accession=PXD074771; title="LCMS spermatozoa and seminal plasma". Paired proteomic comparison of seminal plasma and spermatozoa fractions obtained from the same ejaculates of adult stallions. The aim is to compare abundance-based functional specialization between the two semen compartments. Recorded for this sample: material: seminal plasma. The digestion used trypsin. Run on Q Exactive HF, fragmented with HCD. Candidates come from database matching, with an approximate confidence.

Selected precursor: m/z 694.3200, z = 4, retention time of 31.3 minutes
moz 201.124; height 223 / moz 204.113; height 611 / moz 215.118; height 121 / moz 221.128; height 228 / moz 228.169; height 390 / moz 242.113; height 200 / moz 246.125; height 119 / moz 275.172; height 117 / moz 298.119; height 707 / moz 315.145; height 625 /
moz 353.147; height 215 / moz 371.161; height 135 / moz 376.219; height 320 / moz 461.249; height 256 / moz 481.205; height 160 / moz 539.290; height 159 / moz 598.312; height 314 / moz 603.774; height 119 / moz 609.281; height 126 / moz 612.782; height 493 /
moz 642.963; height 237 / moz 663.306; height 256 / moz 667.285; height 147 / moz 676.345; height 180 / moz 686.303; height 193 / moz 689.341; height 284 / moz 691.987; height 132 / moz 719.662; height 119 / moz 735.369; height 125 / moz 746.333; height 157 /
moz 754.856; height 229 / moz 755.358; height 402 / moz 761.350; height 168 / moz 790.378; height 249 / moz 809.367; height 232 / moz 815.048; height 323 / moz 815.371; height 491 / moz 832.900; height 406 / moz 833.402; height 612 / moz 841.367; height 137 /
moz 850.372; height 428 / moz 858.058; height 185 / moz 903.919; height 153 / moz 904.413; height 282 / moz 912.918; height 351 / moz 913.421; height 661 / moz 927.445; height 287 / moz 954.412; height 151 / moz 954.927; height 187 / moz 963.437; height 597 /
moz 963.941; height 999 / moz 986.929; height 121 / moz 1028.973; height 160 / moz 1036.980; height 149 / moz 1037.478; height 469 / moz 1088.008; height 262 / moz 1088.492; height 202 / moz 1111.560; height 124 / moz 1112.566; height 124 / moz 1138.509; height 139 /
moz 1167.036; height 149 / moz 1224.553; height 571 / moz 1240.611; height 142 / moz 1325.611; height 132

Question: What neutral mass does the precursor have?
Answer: In daltons, 2773.251, from (m/z − 1.00728) × 4.

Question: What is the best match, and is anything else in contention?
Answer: WQQGTTFTC[Carbamidomethyl]GVMHEALHNHYTQK (very strong)

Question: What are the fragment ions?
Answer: y2 = 275.172 | y3 = 376.219 | y4 = 539.290 | y5 = 676.345 | y6 = 790.378 | y7 = 927.445 | y9 = 1111.560 | y10 = 1240.611 | y11++ = 689.341 | y12++ = 754.856 | y14++ = 832.900 | y15++ = 912.918 | y16++ = 963.437 | y17++ = 1036.980 | b2 = 315.145 | y12-NH3++ = 746.333 | y15-H2O++ = 903.919 | y15-NH3++ = 904.413 | y16-NH3++ = 954.927 | b2-NH3 = 298.119 | y12++ isotope = 755.358 | y14++ isotope = 833.402 | y15++ isotope = 913.421 | y16++ isotope = 963.941 | y9 isotope = 1112.566

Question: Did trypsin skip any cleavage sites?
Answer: It has none.